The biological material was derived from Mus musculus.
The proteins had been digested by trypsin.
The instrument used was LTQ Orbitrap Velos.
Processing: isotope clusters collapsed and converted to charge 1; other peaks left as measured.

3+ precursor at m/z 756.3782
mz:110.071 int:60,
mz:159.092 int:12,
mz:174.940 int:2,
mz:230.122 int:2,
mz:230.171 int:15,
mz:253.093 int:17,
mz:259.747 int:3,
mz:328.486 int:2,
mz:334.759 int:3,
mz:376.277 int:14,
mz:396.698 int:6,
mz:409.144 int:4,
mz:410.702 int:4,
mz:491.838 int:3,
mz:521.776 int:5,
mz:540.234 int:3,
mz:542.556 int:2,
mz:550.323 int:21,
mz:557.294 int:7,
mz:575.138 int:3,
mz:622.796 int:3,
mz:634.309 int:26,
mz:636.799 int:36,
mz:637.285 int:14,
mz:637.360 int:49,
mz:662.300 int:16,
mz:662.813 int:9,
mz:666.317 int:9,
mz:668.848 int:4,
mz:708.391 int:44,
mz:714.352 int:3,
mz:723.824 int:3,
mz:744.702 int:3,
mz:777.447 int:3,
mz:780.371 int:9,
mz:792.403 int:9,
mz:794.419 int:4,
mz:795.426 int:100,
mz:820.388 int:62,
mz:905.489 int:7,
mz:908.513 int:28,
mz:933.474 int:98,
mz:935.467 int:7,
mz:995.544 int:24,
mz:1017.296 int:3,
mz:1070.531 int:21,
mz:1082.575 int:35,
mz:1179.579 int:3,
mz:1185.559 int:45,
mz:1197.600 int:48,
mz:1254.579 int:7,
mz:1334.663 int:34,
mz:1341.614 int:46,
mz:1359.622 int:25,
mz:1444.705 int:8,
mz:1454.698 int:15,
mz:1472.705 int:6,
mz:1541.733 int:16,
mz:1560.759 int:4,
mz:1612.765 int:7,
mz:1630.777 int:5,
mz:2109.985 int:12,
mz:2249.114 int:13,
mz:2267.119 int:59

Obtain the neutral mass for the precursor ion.
M = (m/z − 1.00728) × 3 = 2266.113 Da.

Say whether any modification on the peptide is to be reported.
Yep: a TMT 6/10/11-plex tag on the N-terminus, propionamide on C2, propionamide on C14 and a TMT 6/10/11-plex tag on K15.

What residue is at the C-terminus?
That is lysine (K).

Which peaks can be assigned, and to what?
376.277 → y1
550.323 → y2
637.360 → y3
708.391 → y4
795.426 → y5
908.513 → y6
995.544 → y7
1082.575 → y8
1197.600 → y9
1334.663 → y10
634.309 → b3
820.388 → b4
933.474 → b5
1070.531 → b6
1185.559 → b7
636.799 → b8^2+
1359.622 → b9
1472.705 → b10
780.371 → b11^2+
1630.777 → b12
1254.579 → b8-H2O
1341.614 → b9-H2O
1454.698 → b10-H2O
1541.733 → b11-H2O
1612.765 → b12-H2O
1444.705 → a10
2267.119 → precursor
253.093 → HD internal
110.071 → H immonium
159.092 → W immonium
230.171 → cleaved tag

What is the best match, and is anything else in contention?
(tmt)-TC(pam)EWIHDSSLSASC(pam)K(tmt) (very high)